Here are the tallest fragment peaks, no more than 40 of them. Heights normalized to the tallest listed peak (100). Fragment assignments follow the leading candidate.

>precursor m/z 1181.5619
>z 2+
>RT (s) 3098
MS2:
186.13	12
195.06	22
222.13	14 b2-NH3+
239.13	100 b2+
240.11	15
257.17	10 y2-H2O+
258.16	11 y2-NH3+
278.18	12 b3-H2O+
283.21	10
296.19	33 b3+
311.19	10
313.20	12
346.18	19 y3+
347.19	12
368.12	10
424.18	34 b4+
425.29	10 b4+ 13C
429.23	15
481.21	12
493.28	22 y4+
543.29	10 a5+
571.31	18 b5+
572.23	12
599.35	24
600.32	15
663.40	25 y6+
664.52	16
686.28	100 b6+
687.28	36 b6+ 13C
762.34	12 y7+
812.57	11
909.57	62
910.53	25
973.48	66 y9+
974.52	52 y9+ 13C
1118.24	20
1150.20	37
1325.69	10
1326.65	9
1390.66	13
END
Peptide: THGQFDPTTM(+15.99)GTVPNVGLM(+15.99)AQK
Posterior probability: 0.90
Lower-ranked matches: none close
Chemical formula: C100H160N28O34S2
Calculated mass: 2361.1093 Da
Precursor mass error: -0.0 ppm
From protein: Isocitrate dehydrogenase [NADP] (MSMEG_1654, A0QSZ3)
Position in protein: 397-418
Order not shown by the fragments: T1-H2, P7-V13, P14-N15, G17-L18, A20-K22

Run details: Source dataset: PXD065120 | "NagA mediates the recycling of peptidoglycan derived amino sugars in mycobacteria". The sample is from Mycolicibacterium smegmatis. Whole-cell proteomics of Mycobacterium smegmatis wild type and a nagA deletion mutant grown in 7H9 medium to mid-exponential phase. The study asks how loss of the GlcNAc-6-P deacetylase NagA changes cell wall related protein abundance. Recorded for this sample: material: whole cells; medium: Middlebrook 7H9; time: mid-exponential phase (OD600 0.8); genotype: nagA deletion mutant. The protein sample was treated with trypsin for digestion. These spectra were measured on Orbitrap Fusion. Fragments were measured at unit resolution, so match them within 0.5 m/z.